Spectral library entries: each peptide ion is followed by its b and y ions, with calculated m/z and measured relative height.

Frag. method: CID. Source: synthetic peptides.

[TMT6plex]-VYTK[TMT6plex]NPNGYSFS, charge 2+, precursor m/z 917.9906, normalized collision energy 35
329.239:0.11 <b1>
492.302:0.07 <b2>
560.235:0.01 <y5>
581.355:0.08 <b6++>
593.350:0.07 <b3>
638.377:0.39 <b7++>
666.887:0.31 <b8++>
748.419:0.88 <b9++>
753.875:0.03 <y11++>
771.331:0.16 <y7>
791.935:1.00 <b10++>
865.469:0.57 <b11++>
885.374:0.05 <y8>
950.608:0.15 <b4>
1064.651:0.45 <b5>
1161.703:0.01 <b6>
1242.632:0.08 <y9>
1275.746:0.05 <b7>
1332.768:0.02 <b8>
1343.679:0.10 <y10>
1495.831:0.01 <b9>
1506.743:0.16 <y11>

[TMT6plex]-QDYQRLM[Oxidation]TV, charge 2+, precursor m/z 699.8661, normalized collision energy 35
358.229:0.12 <b1>
366.169:0.01 <y3>
382.210:0.02 <y6++>
460.743:0.17 <b5++>
473.256:1.00 <b2>
517.285:0.10 <b6++>
590.803:0.17 <b7++>
635.354:0.04 <y5>
636.319:0.11 <b3>
641.327:0.13 <b8++>
763.413:0.07 <y6>
764.378:0.10 <b4>
920.479:0.03 <b5>
926.476:0.65 <y7>
1033.563:0.01 <b6>
1041.503:0.12 <y8>
1180.598:0.04 <b7>

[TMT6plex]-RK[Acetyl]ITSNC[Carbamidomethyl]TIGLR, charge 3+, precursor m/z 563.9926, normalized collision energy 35
175.119:0.08 <y1>
193.639:0.01 <b1++>
229.658:0.10 <y4++>
278.692:0.09 <b2++>
280.182:0.01 <y5++>
288.203:0.12 <y2>
335.234:0.03 <b3++>
345.224:0.16 <y3>
360.197:0.01 <y6++>
386.271:0.11 <b1>
417.219:0.03 <y7++>
429.274:0.07 <b5++>
458.309:0.16 <y4>
460.735:0.07 <y8++>
486.295:0.22 <b6++>
511.258:0.06 <y9++>
556.377:0.05 <b2>
559.356:0.20 <y5>
566.311:0.02 <b7++>
616.835:0.42 <b8++>
652.853:0.14 <y11++>
669.461:0.09 <b3>
673.377:0.23 <b9++>
701.887:1.00 <b10++>
719.387:0.18 <y6>
758.429:0.29 <b11++>
770.509:0.05 <b4>
833.430:0.13 <y7>
857.541:0.01 <b5>
920.462:0.12 <y8>
971.584:0.03 <b6>
1021.510:0.04 <y9>
1134.594:0.03 <y10>
1402.767:0.01 <b10>

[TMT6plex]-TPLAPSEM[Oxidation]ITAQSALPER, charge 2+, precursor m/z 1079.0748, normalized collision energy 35
331.218:0.32 <b1>
401.214:0.38 <y3>
428.271:0.02 <b2>
486.759:0.01 <y9++>
514.298:0.14 <y4>
541.355:0.47 <b3>
585.336:0.11 <y5>
612.392:0.98 <b4>
672.367:0.20 <y6>
709.445:0.02 <b5>
724.856:0.05 <y13++>
773.383:0.20 <y14++>
796.477:0.04 <b6>
800.426:0.15 <y7>
808.901:0.09 <y15++>
865.443:0.03 <y16++>
871.463:0.19 <y8>
913.969:0.44 <y17++>
925.519:0.24 <b7>
972.511:0.32 <y9>
1085.595:0.07 <y10>
1185.639:0.07 <b9>
1232.630:0.14 <y11>
1286.686:0.03 <b10>
1357.724:0.06 <b11>
1361.673:0.02 <y12>
1448.705:0.04 <y13>
1485.782:0.05 <b12>
1545.758:1.00 <y14>
1572.814:0.03 <b13>
1616.795:0.20 <y15>
1643.851:0.05 <b14>
1729.879:0.02 <y16>
1756.935:0.20 <b15>
1826.932:0.57 <y17>
1983.031:0.07 <b17>